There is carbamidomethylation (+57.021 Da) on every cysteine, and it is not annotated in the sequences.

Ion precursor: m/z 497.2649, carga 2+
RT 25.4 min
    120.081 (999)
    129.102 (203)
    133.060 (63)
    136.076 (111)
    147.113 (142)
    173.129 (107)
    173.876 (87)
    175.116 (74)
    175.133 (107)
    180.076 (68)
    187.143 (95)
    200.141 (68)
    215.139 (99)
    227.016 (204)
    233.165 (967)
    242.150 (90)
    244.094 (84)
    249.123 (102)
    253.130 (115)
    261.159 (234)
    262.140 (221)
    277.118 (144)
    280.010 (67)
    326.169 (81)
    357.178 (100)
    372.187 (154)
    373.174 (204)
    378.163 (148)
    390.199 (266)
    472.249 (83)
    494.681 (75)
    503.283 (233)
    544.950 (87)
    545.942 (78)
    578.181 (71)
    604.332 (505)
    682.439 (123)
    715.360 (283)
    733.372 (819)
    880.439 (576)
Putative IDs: {"IFETLQDK": 0.99}
PTMs: none; Chemical formula: C45H72N10O15; Monoisotopic mass: 992.5179 Da; Error: -2.6 ppm; Explained intensity: 80%; Bonds covered: 7 of 7; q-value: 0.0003; Organism: Homo sapiens; Observed mass: 992.515 Da; Order taken from the database: none
Fragment matches: 147.113 [y(1)], 262.140 [y(2)], 503.283 [y(4)], 733.372 [y(6)], 880.439 [y(7)], 261.159 [b(2)], 390.199 [b(3)], 604.332 [b(5)], 129.102 [y(1)-H2O], 373.174 [y(3)-NH3], 372.187 [b(3)-H2O], 715.360 [b(6)-NH3], 233.165 [a(2)], 187.143 [int. TL-CO], 215.139 [int. TL], 242.150 [int. LQ], 244.094 [int. QD], 249.123 [int. FE-CO], 277.118 [int. FE], 357.178 [int. LQD], 378.163 [int. FET], 120.081 [F immonium]

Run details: In terms of species, the sample is from Homo sapiens. Cleavage enzyme: trypsin. The instrument was Orbitrap Exploris 480, and the fragmentation method was HCD.